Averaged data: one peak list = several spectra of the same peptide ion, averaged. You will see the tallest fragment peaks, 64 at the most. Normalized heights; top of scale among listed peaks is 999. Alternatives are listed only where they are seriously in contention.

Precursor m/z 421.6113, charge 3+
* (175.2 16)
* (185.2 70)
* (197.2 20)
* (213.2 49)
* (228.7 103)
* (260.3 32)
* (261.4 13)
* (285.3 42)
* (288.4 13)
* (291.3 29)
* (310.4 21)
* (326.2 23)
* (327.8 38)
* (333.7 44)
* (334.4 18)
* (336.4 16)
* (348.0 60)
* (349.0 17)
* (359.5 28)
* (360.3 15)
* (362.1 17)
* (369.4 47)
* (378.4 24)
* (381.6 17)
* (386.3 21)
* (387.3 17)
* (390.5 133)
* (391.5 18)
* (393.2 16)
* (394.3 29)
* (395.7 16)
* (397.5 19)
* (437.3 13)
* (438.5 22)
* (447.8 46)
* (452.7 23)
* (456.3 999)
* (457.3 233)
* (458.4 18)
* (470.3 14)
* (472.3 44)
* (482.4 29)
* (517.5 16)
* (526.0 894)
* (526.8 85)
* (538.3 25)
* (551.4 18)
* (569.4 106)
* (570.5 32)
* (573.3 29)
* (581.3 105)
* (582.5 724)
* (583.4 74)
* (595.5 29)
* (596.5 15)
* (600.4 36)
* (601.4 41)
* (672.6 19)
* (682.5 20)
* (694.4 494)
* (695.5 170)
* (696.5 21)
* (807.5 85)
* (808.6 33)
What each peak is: 213.2 (b(2)), 228.7 (y(4)++), 260.3 (y(2)), 285.3 (y(5)++), 291.3 (b(5)++), 369.4 (b(3)), 390.5 (y(7)-H2O++), 447.8 (y(8)++), 456.3 (y(4)), 457.3 (y(4) isotope), 526.0 (y(9)++), 569.4 (y(5)), 570.5 (y(5) isotope), 581.3 (b(5)), 582.5 (y(10)++), 682.5 (y(6)), 694.4 (b(6)), 695.5 (b(6) isotope), 807.5 (b(7)), 808.6 (b(7) isotope)
Sequence: VIRPDILPVIK
Conf.: almost certain, 99%
PTMs: none; Matched intensity: 79%; Backbone bonds with an ion: 7 of 10; Protein: Probable protein kinase UbiB (ubiB, P0A6A0)

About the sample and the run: In terms of species, the sample is from Escherichia coli. Fragmentation by CID. Fragment masses are of low resolution, good to about 0.5 m/z.